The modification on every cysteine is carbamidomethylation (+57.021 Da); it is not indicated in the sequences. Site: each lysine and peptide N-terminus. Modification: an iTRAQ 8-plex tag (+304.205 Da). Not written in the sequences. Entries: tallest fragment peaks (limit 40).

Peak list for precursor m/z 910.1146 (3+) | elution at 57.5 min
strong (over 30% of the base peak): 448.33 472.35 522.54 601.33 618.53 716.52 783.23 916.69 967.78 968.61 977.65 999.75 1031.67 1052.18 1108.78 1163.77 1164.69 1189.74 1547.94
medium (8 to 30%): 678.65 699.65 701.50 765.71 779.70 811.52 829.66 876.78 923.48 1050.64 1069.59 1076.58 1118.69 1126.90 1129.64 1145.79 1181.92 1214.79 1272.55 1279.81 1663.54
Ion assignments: y6 at 716.52; b6 at 967.78; b8-H2O at 1163.77; b6 isotope at 968.61; y4 at 472.35; y5 at 601.33; y9 at 1031.67; b8-H2O isotope at 1164.69; y13 at 1547.94; y8 at 916.69; b8 at 1181.92; y7-H2O at 811.52; b7-H2O at 1050.64; y13-H2O^2+ or b4-H2O at 765.71; y7 at 829.66
Best hit: YESVIATLCENLDSLDEPEAR
Match probability: 0.90
Chemical formula: C109[13C]7H186N29[15N]O43S
Error: +0.1 ppm
Matched intensity: 49%
Bond coverage: 8 of 20
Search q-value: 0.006
Precursor neutral mass: 2727.322 Da
Order taken from the database: Y1-A6, T7-L8, C9-L12, P18-R21

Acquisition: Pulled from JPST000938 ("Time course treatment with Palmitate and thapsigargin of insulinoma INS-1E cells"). Sample from Rattus rattus. Recorded for this sample: material: INS-1E insulinoma cells; strain: INS-1E. Digested with trypsin. Acquisition: CID on LTQ Orbitrap Velos. Fragment m/z values are accurate only to about 0.5.